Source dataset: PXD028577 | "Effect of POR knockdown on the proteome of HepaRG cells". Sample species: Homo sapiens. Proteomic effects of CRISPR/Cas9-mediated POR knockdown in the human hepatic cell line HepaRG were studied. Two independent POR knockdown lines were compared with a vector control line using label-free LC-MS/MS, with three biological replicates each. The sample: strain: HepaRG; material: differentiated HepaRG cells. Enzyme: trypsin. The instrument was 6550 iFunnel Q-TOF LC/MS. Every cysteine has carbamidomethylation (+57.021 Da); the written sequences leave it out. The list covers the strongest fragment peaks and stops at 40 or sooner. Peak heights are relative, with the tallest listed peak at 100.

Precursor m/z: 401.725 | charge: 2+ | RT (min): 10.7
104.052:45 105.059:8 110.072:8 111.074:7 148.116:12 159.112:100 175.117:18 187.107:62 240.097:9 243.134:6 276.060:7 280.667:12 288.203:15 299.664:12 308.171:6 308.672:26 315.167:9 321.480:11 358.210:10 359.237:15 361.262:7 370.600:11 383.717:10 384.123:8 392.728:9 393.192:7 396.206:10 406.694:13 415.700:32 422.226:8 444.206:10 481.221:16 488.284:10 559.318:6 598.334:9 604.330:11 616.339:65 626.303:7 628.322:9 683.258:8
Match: SVQEALR
Certainty: 99%
PTMs: none | Formula: C33H59N11O12 | Bonds covered: 6 of 6 | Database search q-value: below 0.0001 | Protein: Ketohexokinase (KHK, P50053) | Protein positions: 273-279 | Stretches of unproven order: none
Assigned peaks: 159.11: a2, 616.34: y5, 187.11: b2, 308.67: y5 2+, 175.12: y1, 359.24: y3, 288.20: y2, 299.66: y5-H2O 2+, 358.21: y6 2+, 488.28: y4, 444.21: b4, 628.32: b6, 315.17: b3, 598.33: y5-H2O